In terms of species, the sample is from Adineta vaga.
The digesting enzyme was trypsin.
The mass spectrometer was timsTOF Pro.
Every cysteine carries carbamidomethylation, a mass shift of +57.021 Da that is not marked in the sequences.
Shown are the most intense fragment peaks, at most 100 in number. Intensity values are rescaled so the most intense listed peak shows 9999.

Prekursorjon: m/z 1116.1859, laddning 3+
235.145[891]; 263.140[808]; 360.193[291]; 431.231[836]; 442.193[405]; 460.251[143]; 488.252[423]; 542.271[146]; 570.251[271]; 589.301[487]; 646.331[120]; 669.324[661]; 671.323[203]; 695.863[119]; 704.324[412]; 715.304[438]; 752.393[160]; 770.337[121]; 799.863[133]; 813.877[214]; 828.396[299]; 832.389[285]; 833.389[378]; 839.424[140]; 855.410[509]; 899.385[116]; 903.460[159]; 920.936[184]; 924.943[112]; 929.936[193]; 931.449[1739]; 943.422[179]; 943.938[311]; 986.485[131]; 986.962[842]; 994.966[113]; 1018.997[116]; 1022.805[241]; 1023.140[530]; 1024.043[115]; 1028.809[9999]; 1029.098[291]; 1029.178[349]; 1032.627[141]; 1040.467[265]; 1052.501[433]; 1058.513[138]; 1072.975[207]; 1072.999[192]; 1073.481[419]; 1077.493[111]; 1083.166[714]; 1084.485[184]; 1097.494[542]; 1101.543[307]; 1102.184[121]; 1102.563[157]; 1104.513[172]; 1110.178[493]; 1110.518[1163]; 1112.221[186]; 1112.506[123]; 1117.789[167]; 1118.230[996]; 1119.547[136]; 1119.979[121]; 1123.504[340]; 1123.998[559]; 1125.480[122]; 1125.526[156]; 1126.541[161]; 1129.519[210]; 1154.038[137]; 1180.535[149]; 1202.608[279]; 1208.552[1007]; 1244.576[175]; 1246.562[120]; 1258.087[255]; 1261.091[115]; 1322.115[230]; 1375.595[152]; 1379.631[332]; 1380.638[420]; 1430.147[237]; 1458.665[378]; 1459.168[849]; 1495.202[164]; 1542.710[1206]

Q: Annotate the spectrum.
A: {"715.30": "y6", "828.40": "y7", "943.42": "y8", "1040.47": "y9", "1097.49": "y10", "1244.58": "y11", "1375.60": "y12", "986.96": "y17++", "1072.98": "y19++", "1123.50": "y20++", "1208.55": "y22++", "1258.09": "y23++", "1322.12": "y24++", "1379.63": "y25++", "1430.15": "y26++", "1458.67": "y27++", "1542.71": "y29++", "1028.81": "y29+++", "1083.17": "y30+++", "263.14": "b2", "360.19": "b3", "431.23": "b4", "488.25": "b5", "589.30": "b6", "704.32": "b7", "832.39": "b8", "931.45": "b9", "1101.54": "b11", "1202.61": "b12", "929.94": "b18++", "986.49": "b19++", "1125.53": "b21++", "1154.04": "b22++", "920.94": "b18-H2O++", "235.15": "a2", "903.46": "a9", "1110.18": "precursor-H2O+++", "1110.52": "precursor-NH3+++", "442.19": "PAGTD internal", "570.25": "PAGTDQ internal", "1073.48": "y19++ isotope", "1124.00": "y20++ isotope", "1459.17": "y27++ isotope"}

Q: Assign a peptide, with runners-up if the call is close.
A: VYPAGTDQVGLTGDSPYHIMFGPDICGYSTK (prob. 0.99)